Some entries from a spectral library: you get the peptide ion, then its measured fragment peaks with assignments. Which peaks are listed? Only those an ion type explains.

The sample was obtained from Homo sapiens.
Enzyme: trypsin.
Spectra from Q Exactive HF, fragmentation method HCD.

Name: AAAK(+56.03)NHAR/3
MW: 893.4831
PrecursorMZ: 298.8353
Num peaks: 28
110.072 9 H immonium
112.088 38 R-NH3 immonium
115.087 100 a_2
143.082 34 b_2
158.093 5 y_1-NH3
175.120 34 y_1
192.111 4 y_3++
224.115 3 internal-NH-CO
246.157 26 y_2
249.133 6 y_4++
252.110 4 internal-NH
256.167 13 internal-AK(+56.03)
323.148 3 internal-NHA
327.204 8 internal-AAK(+56.03)
332.681 14 y_5-NH3++
341.194 46 y_5++
366.190 3 y_3-NH3
368.200 13 y_6-NH3++
370.209 3 internal-AK(+56.03)N
376.713 69 y_6++
383.216 26 y_3
403.717 3 y_7-NH3++
412.230 18 y_7++
480.230 12 y_4-NH3
497.259 82 y_4
664.353 4 y_5-NH3
681.381 19 y_5
752.417 3 y_6
How sure: 0.90

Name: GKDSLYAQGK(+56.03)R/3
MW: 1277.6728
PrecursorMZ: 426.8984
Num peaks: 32
101.072 11 Q immonium
112.088 3 R-NH3 immonium
136.076 100 Y immonium
158.093 3 y_1-NH3
173.129 3 internal-SL-CO
175.120 23 y_1
186.124 7 b_2
200.104 4 internal-AQ
201.124 8 internal-SL
242.152 4 internal-GK(+56.03)
264.154 7 y_4-NH3++
272.664 5 y_4++
283.141 4 b_3-H2O
298.140 6 internal-DSL-H2O
301.152 10 b_3
316.150 4 internal-DSL
359.244 4 y_2
388.184 6 b_4
399.234 6 y_3-NH3
416.263 65 y_3
444.246 3 internal-KDSL
473.274 7 a_5
483.260 6 b_5-H2O
501.269 20 b_5
526.314 5 y_4-H2O
527.295 23 y_4-NH3
544.322 52 y_4
598.331 11 y_5-NH3
615.360 43 y_5
646.323 5 b_6-H2O
664.333 10 b_6
778.421 5 y_6
How sure: 0.90